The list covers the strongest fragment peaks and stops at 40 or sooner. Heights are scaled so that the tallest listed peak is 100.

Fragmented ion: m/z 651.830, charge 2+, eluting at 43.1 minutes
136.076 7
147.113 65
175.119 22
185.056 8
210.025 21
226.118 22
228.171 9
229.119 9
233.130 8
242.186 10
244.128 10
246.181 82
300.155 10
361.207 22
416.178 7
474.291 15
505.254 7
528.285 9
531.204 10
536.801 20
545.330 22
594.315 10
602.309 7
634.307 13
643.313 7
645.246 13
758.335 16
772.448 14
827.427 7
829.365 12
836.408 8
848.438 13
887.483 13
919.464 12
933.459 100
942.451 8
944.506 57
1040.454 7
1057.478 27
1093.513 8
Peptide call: DDKGN[Deamidated]NIALDVK
Assignment confidence: confident
Other possibilities: none
Monoisotopic mass: 1301.6463 Da | Share of listed intensity explained: 63% | Protein: Co-chaperonin GroES (groES, Q1LQS5) | Stretches of unproven order: none
Fragment assignments:
147.113,y1
228.171,y2-H2O
229.119,int(LD)
244.128,int(DK)
246.181,y2
300.155,int(ALD)
361.207,y3
416.178,b4
474.291,y4
528.285,y10-NH3++
531.204,b5
536.801,y10++
545.330,y5
594.315,y11++
643.313,precursor-NH3++
645.246,b6
758.335,b7
772.448,y7
829.365,b8
887.483,y8
942.451,b9
944.506,y9
1040.454,b10-NH3
1057.478,b10

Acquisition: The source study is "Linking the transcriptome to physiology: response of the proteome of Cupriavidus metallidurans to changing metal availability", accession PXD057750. The sample was prepared from Cupriavidus metallidurans CH34. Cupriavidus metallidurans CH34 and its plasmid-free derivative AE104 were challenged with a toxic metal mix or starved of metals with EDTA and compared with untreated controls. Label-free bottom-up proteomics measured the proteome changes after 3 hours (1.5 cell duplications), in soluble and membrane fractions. Recorded for this sample: medium: Tris-buffered mineral salt medium with sodium gluconate. Cleaved with trypsin. Spectra were acquired by HCD fragmentation; the instrument was Orbitrap Exploris 480.